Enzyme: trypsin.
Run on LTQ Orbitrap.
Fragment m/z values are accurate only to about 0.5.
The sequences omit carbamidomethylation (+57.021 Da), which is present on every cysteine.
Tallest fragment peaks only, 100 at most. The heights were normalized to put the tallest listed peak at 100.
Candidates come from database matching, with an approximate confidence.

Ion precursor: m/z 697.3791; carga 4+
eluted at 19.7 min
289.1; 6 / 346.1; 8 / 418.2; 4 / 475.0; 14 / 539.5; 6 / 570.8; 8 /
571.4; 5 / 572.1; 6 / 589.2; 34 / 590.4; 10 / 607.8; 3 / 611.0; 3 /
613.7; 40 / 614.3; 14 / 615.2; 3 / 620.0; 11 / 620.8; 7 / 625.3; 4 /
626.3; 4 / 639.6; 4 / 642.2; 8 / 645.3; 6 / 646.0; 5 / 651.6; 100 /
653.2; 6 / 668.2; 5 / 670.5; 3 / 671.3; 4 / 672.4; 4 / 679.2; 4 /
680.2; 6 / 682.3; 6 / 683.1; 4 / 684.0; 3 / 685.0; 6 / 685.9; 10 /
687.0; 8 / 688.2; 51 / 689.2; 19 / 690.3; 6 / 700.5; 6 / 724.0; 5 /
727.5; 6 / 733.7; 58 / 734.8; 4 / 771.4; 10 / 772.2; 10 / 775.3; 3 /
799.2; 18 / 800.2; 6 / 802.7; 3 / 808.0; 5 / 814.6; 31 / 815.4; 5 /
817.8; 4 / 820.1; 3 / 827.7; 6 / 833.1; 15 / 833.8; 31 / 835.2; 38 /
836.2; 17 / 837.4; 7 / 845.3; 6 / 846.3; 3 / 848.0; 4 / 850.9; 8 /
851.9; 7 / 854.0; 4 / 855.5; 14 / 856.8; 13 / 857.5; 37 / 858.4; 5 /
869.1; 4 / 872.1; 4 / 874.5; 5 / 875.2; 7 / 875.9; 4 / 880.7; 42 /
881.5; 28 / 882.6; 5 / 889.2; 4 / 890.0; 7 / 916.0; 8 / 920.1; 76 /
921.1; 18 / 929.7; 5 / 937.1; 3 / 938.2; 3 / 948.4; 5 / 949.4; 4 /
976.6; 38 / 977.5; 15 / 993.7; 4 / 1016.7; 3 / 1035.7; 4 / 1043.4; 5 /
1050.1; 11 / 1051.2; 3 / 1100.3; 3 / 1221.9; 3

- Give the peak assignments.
  289.1 y3; 346.1 y4; 475.0 y5; 570.8 b18³⁺; 589.2 y6; 590.4 y6 M+1; 613.7 b19³⁺; 651.6 b20³⁺; 688.2 y7; 689.2 y7 M+1; 733.7 b22³⁺; 771.4 b23³⁺; 799.2 b17²⁺; 814.6 b24³⁺; 835.2 y8; 836.2 y8 M+1; 855.5 b18²⁺; 880.7 b27³⁺; 881.5 y18-H2O²⁺; 920.1 b19²⁺; 948.4 y9; 976.6 b20²⁺; 1050.1 b21²⁺

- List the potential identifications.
  ILKGEKPGAIASAGSTDLELFVNEGAAK [0.99]

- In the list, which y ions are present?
  y3, y4, y5, y6, y7, y8 and y9.

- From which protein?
  ABC transporter substrate-binding protein (GJQ57_21390, A0A7X2HRJ6, Ralstonia pickettii), residues 280 to 307 (other genes whose proteins hold it: 2).

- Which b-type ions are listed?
  b17, b18, b19, b20, b21, b22, b23, b24 and b27.

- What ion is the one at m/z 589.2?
  The annotation at m/z 589.2 is y6, which stands for the last 6 residues (NEGAAK), charge 1+.